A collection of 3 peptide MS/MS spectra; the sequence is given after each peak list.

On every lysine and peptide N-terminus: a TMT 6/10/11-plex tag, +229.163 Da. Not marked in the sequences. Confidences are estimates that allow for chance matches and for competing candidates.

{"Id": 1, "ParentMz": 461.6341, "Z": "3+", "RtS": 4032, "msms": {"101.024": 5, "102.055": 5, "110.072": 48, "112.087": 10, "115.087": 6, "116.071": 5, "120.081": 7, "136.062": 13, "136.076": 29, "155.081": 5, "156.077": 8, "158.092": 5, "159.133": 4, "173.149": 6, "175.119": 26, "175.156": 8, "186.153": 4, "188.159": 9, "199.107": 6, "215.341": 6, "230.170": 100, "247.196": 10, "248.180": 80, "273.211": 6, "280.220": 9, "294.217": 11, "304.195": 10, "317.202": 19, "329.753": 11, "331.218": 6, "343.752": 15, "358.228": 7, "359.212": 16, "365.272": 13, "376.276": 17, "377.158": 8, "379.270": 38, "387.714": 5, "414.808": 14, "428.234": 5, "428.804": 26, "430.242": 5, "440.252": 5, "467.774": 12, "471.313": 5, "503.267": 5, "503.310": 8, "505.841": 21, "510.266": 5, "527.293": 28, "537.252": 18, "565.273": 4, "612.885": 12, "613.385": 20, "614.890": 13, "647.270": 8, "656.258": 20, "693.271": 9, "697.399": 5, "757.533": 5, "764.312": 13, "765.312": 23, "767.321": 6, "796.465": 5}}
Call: KVAVPGPTR
Est. probability: 99%
Matched intensity: 34% | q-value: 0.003 | Organism: Homo sapiens
Fragment annotation: 112.087 is immonium R-NH3 | 158.092 is y1-NH3 | 175.119 is y1 | 230.170 is whole tag | 294.217 is b1 2+ | 343.752 is b2 2+ | 379.270 is b3 2+ | 428.804 is b4 2+ | 430.242 is y4 | 505.841 is b6 2+ | 510.266 is y5-NH3 | 527.293 is y5 | 697.399 is y7 | 757.533 is b3 | 796.465 is y8

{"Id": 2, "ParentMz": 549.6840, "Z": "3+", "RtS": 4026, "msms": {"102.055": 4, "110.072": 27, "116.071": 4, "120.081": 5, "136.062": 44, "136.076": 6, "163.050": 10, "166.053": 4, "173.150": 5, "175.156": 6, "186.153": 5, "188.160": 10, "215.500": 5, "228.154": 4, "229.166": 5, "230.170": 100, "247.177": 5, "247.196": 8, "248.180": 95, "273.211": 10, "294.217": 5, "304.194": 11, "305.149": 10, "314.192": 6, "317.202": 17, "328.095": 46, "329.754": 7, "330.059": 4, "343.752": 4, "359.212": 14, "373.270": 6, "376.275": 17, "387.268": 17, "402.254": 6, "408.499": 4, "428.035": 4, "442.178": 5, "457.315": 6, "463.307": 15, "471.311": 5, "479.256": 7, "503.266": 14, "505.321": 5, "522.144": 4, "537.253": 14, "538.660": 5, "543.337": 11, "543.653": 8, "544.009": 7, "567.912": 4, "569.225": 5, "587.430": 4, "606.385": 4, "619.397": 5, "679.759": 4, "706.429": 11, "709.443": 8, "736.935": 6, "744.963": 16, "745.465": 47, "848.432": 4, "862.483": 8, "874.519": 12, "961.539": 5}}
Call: KVSPASGVSK
Est. probability: 90%
Matched intensity: 27% | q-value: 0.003 | Organism: Homo sapiens
Fragment annotation: 230.170 is whole tag | 294.217 is b1 2+ | 343.752 is b2 2+ | 376.275 is y1 | 387.268 is b3 2+ | 463.307 is y2 | 471.311 is b5 2+ | 543.337 is b7 2+ | 544.009 is p-NH3 3+ | 587.430 is b1 | 619.397 is y4 | 706.429 is y5 | 874.519 is y7

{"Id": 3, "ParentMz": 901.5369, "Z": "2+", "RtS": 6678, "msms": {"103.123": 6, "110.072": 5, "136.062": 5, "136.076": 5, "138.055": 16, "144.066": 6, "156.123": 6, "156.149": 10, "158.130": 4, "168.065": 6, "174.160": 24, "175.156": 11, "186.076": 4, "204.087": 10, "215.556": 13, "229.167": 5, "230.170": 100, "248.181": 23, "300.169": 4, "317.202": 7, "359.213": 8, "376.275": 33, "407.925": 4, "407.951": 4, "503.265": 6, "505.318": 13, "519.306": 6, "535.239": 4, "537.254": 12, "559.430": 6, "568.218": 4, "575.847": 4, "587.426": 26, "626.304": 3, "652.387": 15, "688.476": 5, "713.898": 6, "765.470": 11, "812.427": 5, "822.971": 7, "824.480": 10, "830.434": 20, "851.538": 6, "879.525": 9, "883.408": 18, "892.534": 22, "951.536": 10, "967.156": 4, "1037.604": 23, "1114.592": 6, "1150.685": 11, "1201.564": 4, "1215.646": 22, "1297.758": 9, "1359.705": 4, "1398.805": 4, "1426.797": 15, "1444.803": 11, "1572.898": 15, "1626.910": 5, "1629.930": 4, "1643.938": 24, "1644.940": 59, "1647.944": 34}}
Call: KTYGEIFEK
Est. probability: 99%
Matched intensity: 45% | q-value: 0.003 | Organism: Homo sapiens
Fragment annotation: 136.076 is immonium Y | 230.170 is whole tag | 376.275 is y1 | 505.318 is y2 | 519.306 is b5 2+ | 559.430 is a1 | 575.847 is b6 2+ | 587.426 is b1 | 652.387 is y3 | 688.476 is b2 | 713.898 is b8 2+ | 765.470 is y4 | 851.538 is b3 | 892.534 is p-H2O 2+ | 951.536 is y6 | 1037.604 is b5 | 1114.592 is y7 | 1150.685 is b6 | 1215.646 is y8 | 1297.758 is b7 | 1398.805 is a8 | 1426.797 is b8

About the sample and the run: Source species: Homo sapiens. MHC class I peptides immunoprecipitated with heavy-labelled hipMHC standards added, size-exclusion filtered, TMT 6-plex labelled, SP3 cleanup; C18 trap and analytical capillary column, Q Exactive HF-X. Experimental condition: strain: IPC-298; material: cultured cells; extract: MHC class I immunoprecipitated peptides. Digested with trypsin. Fragmentation mode: HCD.